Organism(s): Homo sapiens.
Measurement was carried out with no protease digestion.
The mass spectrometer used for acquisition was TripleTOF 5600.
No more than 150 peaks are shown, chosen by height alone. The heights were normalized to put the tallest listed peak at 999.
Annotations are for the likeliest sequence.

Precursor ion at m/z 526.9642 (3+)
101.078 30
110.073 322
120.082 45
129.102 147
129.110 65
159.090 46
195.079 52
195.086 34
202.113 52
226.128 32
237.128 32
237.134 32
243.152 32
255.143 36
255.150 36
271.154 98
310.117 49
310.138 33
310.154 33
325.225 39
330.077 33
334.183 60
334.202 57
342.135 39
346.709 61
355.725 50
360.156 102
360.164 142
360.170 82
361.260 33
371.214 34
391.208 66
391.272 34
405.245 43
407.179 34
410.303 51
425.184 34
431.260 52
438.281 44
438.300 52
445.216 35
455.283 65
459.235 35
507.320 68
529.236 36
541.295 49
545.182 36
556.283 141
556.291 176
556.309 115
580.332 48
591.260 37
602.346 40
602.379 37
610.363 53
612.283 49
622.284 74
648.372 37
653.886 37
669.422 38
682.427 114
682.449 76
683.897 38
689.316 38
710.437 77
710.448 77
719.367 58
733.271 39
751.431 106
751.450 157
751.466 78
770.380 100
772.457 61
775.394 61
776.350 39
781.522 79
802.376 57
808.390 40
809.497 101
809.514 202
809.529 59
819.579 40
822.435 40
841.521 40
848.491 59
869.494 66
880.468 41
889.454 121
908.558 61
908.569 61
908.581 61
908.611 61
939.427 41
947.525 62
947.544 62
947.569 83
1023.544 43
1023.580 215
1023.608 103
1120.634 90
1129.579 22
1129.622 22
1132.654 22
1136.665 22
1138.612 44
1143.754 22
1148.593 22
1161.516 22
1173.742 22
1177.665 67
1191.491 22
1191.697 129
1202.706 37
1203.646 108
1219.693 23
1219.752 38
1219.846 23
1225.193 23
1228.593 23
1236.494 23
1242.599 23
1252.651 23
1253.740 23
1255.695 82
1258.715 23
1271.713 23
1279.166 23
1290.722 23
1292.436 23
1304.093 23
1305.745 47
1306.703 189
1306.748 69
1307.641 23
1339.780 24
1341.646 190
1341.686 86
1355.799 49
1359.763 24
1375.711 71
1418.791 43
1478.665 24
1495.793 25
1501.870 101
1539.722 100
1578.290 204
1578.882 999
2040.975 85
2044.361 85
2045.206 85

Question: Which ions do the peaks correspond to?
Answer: 360.164 [y3 +HGF], 459.235 [y4 +V], 556.291 [y5 +P], 770.380 [y7 +VD], 1306.748 [y12], 653.886 [y12²⁺], 710.437 [b7], 355.725 [b7²⁺], 809.497 [b8 +V], 405.245 [b8²⁺], 908.569 [b9 +V], 1023.608 [b10 +D], 1120.634 [b11 +P], 1219.752 [b12 +V], 610.363 [b12²⁺], 1191.697 [y11-H2O], 255.143 [b3-H2O], 580.332 [b6-NH3], 346.709 [b7-H2O²⁺], 1202.706 [b12-NH3], 1339.780 [b13-NH3], 1578.882 [p], 334.183 [internal PVH], 391.208 [internal PVHG], 438.281 [internal PRAI], 110.073 [immonium H], 120.082 [immonium F]

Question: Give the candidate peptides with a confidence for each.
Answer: GSKPRAIVVDPVHGF [99%]

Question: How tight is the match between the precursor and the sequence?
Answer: That is an error of +1.9 ppm, since the calculated m/z is 526.9632.

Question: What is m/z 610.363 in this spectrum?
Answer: Identity of m/z 610.363: b12²⁺ - the first 12 residues (GSKPRAIVVDPV), charge 2+.

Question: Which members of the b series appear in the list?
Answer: b7, b8, b9, b10, b11 and b12.

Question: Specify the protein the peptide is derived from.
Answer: Low-density lipoprotein receptor (LDLR, P01130), residues 516 to 530.